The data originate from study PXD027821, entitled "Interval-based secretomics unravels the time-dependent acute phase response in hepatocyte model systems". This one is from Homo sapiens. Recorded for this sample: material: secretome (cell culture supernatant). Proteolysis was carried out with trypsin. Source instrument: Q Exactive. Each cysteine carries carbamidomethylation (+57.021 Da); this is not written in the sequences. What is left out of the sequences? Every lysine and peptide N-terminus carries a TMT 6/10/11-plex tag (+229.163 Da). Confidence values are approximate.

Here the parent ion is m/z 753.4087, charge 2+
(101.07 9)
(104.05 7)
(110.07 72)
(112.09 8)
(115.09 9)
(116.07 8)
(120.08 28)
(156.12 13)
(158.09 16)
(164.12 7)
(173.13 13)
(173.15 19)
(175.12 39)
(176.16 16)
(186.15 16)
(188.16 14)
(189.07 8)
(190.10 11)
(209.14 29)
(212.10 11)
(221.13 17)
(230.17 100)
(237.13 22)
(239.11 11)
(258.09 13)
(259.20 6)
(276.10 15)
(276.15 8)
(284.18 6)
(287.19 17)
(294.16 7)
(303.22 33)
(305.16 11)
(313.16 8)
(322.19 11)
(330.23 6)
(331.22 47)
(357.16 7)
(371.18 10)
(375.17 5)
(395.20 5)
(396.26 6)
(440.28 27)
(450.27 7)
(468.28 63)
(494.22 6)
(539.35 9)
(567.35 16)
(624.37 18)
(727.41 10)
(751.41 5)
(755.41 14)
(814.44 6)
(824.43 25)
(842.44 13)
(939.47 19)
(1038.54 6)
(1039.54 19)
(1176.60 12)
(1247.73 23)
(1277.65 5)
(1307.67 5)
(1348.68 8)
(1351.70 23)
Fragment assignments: 230.17 = cleaved tag | 110.07 = Imm-H | 468.28 = b2 | 331.22 = b1 | 175.12 = y1 | 303.22 = a1 | 209.14 = internal HV-CO | 120.08 = Imm-F | 440.28 = a2 | 824.43 = b6-H2O | 237.13 = internal HV | 939.47 = y8 | 624.37 = b4 | 158.09 = y1-NH3 | 567.35 = b3 | 276.10 = internal GMS | 755.41 = b5 | 258.09 = internal GMS-H2O | 842.44 = b6 | 322.19 = y2 | 305.16 = y2-NH3 | 727.41 = a5 | 539.35 = a3 | 101.07 = Imm-Q | 112.09 = Imm-R-NH3 | 189.07 = internal GM | 294.16 = internal HVG | 104.05 = Imm-M | 450.27 = b2-H2O | 814.44 = a6 | 1038.54 = y9 | 751.41 = y6 | 375.17 = internal VGMS
Interpretation: THVGMSIQTFR
Match probability: 0.99
Modifications: only the fixed ones; Elemental formula: C63[13C]4H109N18[15N]O18S; Error: +0.3 ppm; Explained intensity: 68%; Order taken from the database: I7-T9